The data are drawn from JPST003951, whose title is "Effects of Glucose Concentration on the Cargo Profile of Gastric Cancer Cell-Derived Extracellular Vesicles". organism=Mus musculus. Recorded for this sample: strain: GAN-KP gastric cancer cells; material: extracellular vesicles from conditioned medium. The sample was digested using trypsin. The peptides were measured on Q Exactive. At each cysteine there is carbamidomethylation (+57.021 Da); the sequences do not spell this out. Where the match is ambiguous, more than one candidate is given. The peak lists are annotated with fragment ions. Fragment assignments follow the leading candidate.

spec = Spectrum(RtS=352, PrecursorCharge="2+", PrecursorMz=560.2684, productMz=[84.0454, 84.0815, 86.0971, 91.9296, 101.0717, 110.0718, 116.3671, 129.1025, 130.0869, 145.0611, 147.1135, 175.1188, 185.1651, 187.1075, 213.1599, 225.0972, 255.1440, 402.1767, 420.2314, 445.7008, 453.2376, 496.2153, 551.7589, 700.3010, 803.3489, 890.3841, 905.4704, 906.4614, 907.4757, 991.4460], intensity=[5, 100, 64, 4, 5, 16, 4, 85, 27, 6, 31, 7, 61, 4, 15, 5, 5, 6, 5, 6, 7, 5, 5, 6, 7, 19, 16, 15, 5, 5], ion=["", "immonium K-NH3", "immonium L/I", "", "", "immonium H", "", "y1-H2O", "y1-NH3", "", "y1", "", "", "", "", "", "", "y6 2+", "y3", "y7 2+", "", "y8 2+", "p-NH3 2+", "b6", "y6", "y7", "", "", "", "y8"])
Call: KTSHMDCIK
Est. probability: 99%
PTMs: only the fixed ones; Formula: C45H78N14O15S2; Precursor error: +0.9 ppm; Intensity explained: 70%; Bonds covered: 5 of 8; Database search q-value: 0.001; From protein: Serotransferrin (TF, Q29443); Location: 60-68; Taxon: Bos taurus; Residues the ladder does not order: H4-D6, C7-I8